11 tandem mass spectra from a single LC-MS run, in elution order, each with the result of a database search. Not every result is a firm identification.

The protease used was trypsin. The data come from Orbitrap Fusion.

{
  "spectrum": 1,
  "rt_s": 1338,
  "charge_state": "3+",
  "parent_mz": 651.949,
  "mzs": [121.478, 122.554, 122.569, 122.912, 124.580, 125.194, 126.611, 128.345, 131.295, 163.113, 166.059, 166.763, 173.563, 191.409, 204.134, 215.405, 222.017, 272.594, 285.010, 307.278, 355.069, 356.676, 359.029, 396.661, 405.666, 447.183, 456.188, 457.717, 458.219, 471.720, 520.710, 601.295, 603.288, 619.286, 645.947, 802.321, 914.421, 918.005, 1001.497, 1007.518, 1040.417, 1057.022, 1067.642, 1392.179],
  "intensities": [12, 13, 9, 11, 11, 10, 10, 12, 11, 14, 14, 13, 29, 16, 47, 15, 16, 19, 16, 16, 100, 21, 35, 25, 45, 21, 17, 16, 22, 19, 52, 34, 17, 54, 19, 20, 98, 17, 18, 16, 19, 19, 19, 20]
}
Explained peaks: y2 at 204.134, y6 at 601.295, y9 at 914.421, y9^2 at 457.717, b6^2 at 405.666, b7^2 at 456.188, b8 at 1040.417, b8^2 at 520.710, b6-H3PO4^2 at 356.676, b6-H2O^2 at 396.661, b7-H2O^2 at 447.183, b8-H3PO4^2 at 471.720, b14-H2O^2 at 802.321, prec-H3PO4^3 at 619.286, prec-H2O^3 at 645.947
Possible sequences:
#1 RRS[Phospho]NTDTEPDTPNGEGK (prob. 0.50)
#2 RRSNT[Phospho]DTEPDTPNGEGK (prob. 0.30)
The fragments leave the site open.

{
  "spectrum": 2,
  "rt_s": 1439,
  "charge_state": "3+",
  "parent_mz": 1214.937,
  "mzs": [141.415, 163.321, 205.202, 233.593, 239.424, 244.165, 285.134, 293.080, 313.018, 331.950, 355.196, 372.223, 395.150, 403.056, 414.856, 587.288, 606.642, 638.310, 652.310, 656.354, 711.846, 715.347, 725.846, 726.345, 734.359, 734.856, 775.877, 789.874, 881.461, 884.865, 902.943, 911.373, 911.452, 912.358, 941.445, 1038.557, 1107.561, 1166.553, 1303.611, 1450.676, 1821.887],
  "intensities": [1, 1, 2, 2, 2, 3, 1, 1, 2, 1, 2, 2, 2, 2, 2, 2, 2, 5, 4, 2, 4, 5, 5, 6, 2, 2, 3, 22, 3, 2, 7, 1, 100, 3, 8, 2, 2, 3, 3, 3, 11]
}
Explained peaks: none
Possible sequences: no confident match

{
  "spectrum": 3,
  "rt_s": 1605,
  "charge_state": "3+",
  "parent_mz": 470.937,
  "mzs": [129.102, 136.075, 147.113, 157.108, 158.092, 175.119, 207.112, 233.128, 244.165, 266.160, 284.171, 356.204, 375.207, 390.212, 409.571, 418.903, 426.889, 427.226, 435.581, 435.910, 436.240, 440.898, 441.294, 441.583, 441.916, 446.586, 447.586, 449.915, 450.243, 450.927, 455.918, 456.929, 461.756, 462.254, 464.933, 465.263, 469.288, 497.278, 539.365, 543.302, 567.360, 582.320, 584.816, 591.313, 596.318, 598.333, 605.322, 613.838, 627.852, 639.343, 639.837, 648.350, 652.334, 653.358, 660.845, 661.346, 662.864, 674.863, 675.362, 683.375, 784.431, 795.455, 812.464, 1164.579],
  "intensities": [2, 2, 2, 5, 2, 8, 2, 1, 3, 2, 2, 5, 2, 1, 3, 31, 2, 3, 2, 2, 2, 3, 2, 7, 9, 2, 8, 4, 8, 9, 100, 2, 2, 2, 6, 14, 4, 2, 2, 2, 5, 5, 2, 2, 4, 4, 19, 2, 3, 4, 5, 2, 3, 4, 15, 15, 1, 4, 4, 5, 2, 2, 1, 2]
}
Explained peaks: y1 at 147.113, y2 at 284.171, y7 at 812.464, b3 at 356.204, b4 at 469.288, b5 at 598.333, y1-H2O at 129.102, y2-H2O at 266.160, y8-H2O^2 at 462.254, a4 at 441.294
Possible sequences:
#1 RQALESSLQLHK as its M+1 isotope (prob. 0.50)

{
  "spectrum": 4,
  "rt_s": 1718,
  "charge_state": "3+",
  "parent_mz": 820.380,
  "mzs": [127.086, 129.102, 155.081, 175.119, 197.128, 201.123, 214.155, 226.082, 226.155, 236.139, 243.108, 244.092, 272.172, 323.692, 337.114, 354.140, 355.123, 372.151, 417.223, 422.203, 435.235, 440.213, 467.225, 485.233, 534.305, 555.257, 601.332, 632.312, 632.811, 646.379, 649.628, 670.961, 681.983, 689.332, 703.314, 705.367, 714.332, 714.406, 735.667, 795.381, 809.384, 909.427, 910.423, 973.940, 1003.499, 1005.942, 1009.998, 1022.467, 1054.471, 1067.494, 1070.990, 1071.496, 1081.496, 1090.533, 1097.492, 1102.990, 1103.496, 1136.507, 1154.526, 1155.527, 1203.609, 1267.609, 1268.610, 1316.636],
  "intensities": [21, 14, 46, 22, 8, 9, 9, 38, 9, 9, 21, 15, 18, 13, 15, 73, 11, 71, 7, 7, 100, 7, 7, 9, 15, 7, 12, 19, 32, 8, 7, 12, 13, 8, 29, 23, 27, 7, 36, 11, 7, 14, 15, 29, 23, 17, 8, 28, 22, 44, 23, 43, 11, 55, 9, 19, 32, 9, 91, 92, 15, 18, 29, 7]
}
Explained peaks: y1 at 175.119, y7 at 705.367, y9 at 909.427, y11 at 1097.492, y18^2 at 1005.942, y19^2 at 1054.471, y20^2 at 1102.990, y20^3 at 735.667, b2 at 155.081, y18-CH4SO^2 at 973.940, y19-CH4SO^2 at 1022.467, y20-CH4SO^2 at 1070.990, b3-H2O at 236.139, a2 at 127.086, a3 at 226.155, y9 13C at 910.423, y20-CH4SO^2 13C at 1071.496, y20^2 13C at 1103.496
Possible sequences:
#1 GPVPPPMHHHHHGMGM[Oxidation]PYGGVGR as its M+1 isotope (prob. 0.85)
Backbone bonds with an ion: 8 of 22; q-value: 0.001

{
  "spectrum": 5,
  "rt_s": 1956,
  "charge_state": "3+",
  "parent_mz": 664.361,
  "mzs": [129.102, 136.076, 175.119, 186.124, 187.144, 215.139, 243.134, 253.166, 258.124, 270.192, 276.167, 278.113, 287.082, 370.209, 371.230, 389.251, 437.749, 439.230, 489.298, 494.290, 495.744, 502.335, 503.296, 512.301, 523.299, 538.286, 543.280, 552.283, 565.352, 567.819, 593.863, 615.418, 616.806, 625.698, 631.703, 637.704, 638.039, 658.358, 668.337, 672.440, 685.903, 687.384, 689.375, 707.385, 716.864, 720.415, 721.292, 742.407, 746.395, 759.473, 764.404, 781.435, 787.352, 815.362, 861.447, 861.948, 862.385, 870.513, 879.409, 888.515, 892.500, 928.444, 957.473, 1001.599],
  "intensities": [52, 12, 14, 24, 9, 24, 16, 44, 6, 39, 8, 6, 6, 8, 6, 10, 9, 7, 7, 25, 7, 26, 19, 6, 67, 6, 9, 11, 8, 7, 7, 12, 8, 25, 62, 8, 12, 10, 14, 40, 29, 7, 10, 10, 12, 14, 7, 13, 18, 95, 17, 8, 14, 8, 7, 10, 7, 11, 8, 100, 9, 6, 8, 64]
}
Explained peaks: y1 at 175.119, y2 at 276.167, y3 at 389.251, y4 at 502.335, y5 at 615.418, y6 at 672.440, y7 at 759.473, y8 at 888.515, y9 at 1001.599, y10^2 at 565.352, y11^2 at 593.863, y13^2 at 685.903, y16^2 at 861.447, b2 at 270.192, b8 at 862.385, b9^2 at 495.744, b10^2 at 552.283, b11^2 at 616.806, y3-H2O^2 at 186.124, y7-H2O^2 at 371.230, y14-H3PO4^2 at 720.415, b2-NH3 at 253.166, b5-H3PO4 at 523.299, b7-H3PO4 at 707.385, b7-H2O at 787.352, b8-H3PO4 at 764.404, b9-H3PO4 at 892.500, b10-H3PO4^2 at 503.296, b10-H2O^2 at 543.280, b11-H3PO4^2 at 567.819, prec-H3PO4^3 at 631.703, prec-H2O^3 at 658.358, LT-CO internal at 187.144, LT internal at 215.139, LE internal at 243.134, PSGK internal at 370.209, y16^2 13C at 861.948
Possible sequences:
#1 LRPSS[Phospho]PSGKLESGIILTR (prob. 0.95)
Backbone bonds with an ion: 13 of 17; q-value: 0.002

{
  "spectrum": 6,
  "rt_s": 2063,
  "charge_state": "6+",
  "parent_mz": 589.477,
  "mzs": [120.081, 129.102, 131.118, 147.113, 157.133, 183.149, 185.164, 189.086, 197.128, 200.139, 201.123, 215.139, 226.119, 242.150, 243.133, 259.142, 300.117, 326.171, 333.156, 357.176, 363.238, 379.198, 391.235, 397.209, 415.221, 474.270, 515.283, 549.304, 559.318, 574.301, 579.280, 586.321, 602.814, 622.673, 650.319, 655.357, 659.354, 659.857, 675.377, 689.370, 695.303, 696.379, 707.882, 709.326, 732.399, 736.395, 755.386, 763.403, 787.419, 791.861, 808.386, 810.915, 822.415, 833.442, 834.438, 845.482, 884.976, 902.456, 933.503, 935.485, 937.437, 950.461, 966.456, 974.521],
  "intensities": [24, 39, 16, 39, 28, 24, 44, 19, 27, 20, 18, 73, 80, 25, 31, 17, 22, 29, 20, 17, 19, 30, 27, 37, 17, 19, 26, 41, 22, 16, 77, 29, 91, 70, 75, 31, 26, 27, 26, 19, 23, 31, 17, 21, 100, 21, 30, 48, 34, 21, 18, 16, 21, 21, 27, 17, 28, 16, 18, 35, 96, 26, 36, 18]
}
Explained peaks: y1 at 147.113, y5 at 559.318, y6 at 696.379, y7 at 833.442, y11^2 at 574.301, y12^2 at 602.814, y13^2 at 659.354, y14^2 at 707.882, y15^2 at 736.395, y18^2 at 884.976, y19^2 at 933.503, y19^3 at 622.673, y25^3 at 834.438, b2 at 189.086, y1-H2O at 129.102, b3-H2O at 300.117, PPPV internal at 391.235, PPPVTG internal at 549.304, y13^2 13C at 659.857
Possible sequences:
#1 TSELSPQTSVELAPQPPPVTGPIGSGVAHHANQVK as its M+1 isotope (prob. 0.90)
Backbone bonds with an ion: 13 of 34; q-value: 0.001

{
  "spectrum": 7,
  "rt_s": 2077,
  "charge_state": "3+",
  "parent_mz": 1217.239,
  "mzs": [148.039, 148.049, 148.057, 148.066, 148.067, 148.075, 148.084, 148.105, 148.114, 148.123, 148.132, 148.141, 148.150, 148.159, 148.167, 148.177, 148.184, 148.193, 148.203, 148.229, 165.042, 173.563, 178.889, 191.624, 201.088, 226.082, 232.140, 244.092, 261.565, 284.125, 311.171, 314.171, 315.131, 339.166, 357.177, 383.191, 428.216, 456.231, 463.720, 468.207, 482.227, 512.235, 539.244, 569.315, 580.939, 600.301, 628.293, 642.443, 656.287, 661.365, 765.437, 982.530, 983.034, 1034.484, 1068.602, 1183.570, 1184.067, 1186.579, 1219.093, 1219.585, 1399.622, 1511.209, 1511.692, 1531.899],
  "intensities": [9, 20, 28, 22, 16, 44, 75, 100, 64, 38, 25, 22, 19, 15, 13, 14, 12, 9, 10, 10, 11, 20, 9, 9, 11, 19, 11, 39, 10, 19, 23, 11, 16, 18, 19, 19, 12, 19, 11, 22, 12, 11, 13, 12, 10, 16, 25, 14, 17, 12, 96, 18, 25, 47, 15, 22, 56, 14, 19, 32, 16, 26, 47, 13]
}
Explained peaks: y2 at 232.140, y4 at 456.231, y5 at 569.315, y7 at 765.437, y10 at 1068.602, y21^2 at 1183.570, y22^2 at 1219.093, y28^2 at 1511.209, b2 at 244.092, b3 at 357.177, b6 at 628.293, b2-H2O at 226.082, b3-H2O at 339.166, b4-H2O at 468.207, b5-H2O at 539.244, a6 at 600.301, PGE internal at 284.125, IEA internal at 314.171, PGEV internal at 383.191, NIEA internal at 428.216, y21^2 13C at 1184.067, y22^2 13C at 1219.585
Possible sequences:
#1 ENIEAAPGEVSDAPPTKQDDEEEEGFVPVISHGR as its M+1 isotope (prob. 0.90)
Backbone bonds with an ion: 10 of 33; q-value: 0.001

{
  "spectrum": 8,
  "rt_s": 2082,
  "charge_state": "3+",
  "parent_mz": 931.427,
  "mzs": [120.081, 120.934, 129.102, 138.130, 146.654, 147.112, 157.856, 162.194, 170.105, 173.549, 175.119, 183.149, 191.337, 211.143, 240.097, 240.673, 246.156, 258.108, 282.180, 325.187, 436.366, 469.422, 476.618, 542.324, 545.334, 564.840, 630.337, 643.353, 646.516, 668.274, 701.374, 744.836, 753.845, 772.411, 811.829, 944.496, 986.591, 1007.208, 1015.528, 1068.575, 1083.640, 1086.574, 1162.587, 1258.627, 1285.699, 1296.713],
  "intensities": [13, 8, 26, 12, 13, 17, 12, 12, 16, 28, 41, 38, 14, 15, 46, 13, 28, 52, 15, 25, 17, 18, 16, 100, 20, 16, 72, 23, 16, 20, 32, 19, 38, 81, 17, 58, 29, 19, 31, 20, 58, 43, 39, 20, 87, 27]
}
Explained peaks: y1 at 175.119, y5 at 630.337, y6 at 701.374, y7 at 772.411, y9 at 944.496, y10 at 1015.528, y11 at 1086.574, y13 at 1296.713, b13^2 at 668.274, PIA internal at 282.180
Possible sequences:
#1 YHLSGGEDSSSNTC[Carbamidomethyl]PIAATAAAPATWR as its M+1 isotope (prob. 0.85)
#2 YHLSGGEDSSSN[Deamidated]TC[Carbamidomethyl]PIAATAAAPATWR (prob. 0.05)
The extra dalton could be deamidation or an isotope peak.
Backbone bonds with an ion: 9 of 26; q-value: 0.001

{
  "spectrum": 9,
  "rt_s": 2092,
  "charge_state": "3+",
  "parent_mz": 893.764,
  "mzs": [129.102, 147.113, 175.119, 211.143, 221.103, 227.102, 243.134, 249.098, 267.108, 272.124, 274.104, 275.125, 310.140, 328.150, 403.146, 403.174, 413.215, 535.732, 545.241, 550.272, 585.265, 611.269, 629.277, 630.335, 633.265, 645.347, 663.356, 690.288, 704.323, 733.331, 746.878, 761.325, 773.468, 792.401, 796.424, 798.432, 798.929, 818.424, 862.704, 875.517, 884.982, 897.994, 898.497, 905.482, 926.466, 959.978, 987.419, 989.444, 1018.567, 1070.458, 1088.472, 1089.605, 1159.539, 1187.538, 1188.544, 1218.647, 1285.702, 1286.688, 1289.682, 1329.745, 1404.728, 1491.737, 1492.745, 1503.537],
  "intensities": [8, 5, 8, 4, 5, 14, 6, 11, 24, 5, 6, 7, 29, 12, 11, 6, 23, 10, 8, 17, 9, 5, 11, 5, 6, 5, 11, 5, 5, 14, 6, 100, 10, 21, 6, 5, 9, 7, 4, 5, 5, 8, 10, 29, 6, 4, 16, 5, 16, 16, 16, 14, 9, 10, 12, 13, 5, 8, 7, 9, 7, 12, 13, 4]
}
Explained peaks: y1 at 147.113, y3 at 413.215, y4 at 550.272, y5 at 663.356, y6 at 792.401, y7 at 905.482, y8 at 1018.567, y9 at 1089.605, y10 at 1218.647, y11 at 1289.682, y11^2 at 645.347, y13 at 1491.737, b3 at 403.174, b5 at 633.265, b6 at 690.288, b7 at 761.325, b9 at 987.419, b10 at 1088.472, b11 at 1187.538, y1-H2O at 129.102, b10-H2O at 1070.458, b10-H2O^2 at 535.732, b11-H2O^2 at 585.265, b12-NH3^2 at 629.277, a7 at 733.331, a11 at 1159.539, PE internal at 227.102, LE internal at 243.134, HE-H2O internal at 249.098, HE internal at 267.108, AEA internal at 272.124, SDA internal at 274.104, HH internal at 275.125, PET-H2O internal at 310.140, PET internal at 328.150, DETG internal at 403.146, b11 13C at 1188.544, y13 13C at 1492.745
Possible sequences:
#1 RMDETGAPETVSDAEALLELHHEK as its M+1 isotope (prob. 0.99)
Backbone bonds with an ion: 17 of 23; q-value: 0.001

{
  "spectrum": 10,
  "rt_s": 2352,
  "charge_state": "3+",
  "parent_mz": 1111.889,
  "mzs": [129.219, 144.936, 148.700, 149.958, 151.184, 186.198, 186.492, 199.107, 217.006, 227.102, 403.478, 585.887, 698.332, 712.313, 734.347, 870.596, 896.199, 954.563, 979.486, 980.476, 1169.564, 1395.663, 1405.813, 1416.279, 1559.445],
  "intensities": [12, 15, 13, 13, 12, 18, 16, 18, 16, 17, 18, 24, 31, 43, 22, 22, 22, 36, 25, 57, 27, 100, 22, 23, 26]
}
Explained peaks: y6 at 712.313, y11 at 1169.564, y13 at 1395.663, y13^2 at 698.332, b10 at 954.563
Possible sequences:
#1 ALLDKLTGAAPADQSTNGNVPETGTVVSSFEDK as its M+1 isotope (prob. 0.60)

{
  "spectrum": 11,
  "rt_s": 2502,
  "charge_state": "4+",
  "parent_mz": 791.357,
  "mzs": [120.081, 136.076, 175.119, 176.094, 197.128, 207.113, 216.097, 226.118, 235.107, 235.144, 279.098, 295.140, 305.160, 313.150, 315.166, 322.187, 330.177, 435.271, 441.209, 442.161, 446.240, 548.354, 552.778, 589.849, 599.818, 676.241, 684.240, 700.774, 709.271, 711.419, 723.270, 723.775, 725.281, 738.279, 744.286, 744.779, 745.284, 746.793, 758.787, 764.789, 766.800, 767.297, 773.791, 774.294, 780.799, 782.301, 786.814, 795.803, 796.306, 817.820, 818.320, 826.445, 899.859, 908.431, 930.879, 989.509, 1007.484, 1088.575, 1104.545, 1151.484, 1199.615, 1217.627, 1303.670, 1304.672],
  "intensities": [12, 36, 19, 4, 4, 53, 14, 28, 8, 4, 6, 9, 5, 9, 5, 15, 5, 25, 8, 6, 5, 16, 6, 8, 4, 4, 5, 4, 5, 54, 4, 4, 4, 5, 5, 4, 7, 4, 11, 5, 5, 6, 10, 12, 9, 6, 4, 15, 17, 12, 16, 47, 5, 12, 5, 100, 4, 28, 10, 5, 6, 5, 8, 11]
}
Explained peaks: y1 at 175.119, y2 at 322.187, y3 at 435.271, y4 at 548.354, y5 at 711.419, y6 at 826.445, y7 at 989.509, y8 at 1088.575, y10 at 1303.670, b2 at 235.107, b11^2 at 684.240, b13^2 at 782.301, b14^2 at 817.820, y2-NH3 at 305.160, y9-NH3 at 1199.615, y9-H2O^2 at 599.818, b13-NH3^2 at 773.791, a2 at 207.113, PV internal at 197.128, QS internal at 216.097, PQ internal at 226.118, YD internal at 279.098, PQS-H2O internal at 295.140, PQS internal at 313.150, SQV internal at 315.166, PQSQ internal at 441.209, YDY internal at 442.161, Imm-F at 120.081, Imm-Y at 136.076, b13-NH3^2 13C at 774.294, b14^2 13C at 818.320, y10 13C at 1304.672
Possible sequences:
#1 SFGTEDRETQYPVAPQSQVYDYILFR plus an iron(III) ion in place of three protons (+52.911 Da), site not determined (prob. 0.90)